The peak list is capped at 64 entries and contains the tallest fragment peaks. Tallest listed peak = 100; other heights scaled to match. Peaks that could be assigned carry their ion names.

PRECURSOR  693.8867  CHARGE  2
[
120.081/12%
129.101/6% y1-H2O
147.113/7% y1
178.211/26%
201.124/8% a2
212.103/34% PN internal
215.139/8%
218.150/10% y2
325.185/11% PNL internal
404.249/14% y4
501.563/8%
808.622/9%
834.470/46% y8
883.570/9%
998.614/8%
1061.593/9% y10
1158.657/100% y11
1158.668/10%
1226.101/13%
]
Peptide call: LDPNLGM[Oxidation]ILSVAK
Assignment confidence: toss-up
Other candidates: IDPNLGM[Oxidation]ILSVAK [toss-up]
The sequence fits with Ile and with Leu.

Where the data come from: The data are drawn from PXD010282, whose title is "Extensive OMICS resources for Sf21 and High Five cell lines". Species listed for the study: Spodoptera frugiperda and Trichoplusia ni. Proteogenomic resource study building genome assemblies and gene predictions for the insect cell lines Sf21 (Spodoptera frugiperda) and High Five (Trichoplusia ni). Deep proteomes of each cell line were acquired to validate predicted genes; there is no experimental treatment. Sample details: strain: High Five; material: cells; extract: tryptic peptides, high pH reversed-phase prefractionated; method: MaxQuant Andromeda peak list, HCD FTMS. For digestion, trypsin was used. The software merged each recognised isotope cluster into one peak at charge 1.